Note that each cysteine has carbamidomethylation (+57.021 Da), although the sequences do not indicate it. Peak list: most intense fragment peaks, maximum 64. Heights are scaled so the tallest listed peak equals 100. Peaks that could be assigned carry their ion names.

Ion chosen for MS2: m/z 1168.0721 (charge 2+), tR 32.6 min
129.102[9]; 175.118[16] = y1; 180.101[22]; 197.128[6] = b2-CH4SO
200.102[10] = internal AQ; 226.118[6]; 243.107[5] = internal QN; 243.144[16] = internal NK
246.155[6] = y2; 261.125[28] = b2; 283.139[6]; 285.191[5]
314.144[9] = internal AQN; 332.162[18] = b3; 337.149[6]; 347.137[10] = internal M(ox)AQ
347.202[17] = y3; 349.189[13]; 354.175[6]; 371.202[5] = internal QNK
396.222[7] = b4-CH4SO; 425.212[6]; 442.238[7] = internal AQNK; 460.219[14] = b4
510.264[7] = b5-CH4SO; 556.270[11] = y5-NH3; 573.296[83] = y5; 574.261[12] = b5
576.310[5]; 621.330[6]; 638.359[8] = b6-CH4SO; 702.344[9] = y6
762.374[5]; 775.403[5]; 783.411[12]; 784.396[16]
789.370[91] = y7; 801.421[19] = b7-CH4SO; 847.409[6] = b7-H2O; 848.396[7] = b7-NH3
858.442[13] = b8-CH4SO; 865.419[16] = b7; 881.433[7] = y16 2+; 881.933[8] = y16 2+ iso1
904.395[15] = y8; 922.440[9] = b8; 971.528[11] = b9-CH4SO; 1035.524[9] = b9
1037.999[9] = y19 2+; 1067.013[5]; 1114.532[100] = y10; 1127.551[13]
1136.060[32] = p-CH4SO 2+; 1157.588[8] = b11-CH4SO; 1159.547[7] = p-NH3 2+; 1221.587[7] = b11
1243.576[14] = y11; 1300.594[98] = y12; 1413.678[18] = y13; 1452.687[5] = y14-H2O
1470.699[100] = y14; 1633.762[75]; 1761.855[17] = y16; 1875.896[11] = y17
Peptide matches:
1. IM(ox)AQNKYGIGEPLDSEPETAR: 99%
Modifications: oxidation on M2
Formula: C99H159N27O36S
Share of listed intensity explained: 81%
Backbone bonds with an ion: 16 of 20
Taxon: Homo sapiens
Neutral mass: 2334.130 Da

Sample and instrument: Origin (species): Homo sapiens. Experimental condition: clinical group: histologically normal; time: fetal; material: heart; extract: basic reversed-phase peptide fractionation; method: basic reversed-phase fractionation, LTQ Orbitrap Elite; fraction: 18. Proteins were subjected to digestion with trypsin. Fragmentation was done with HCD.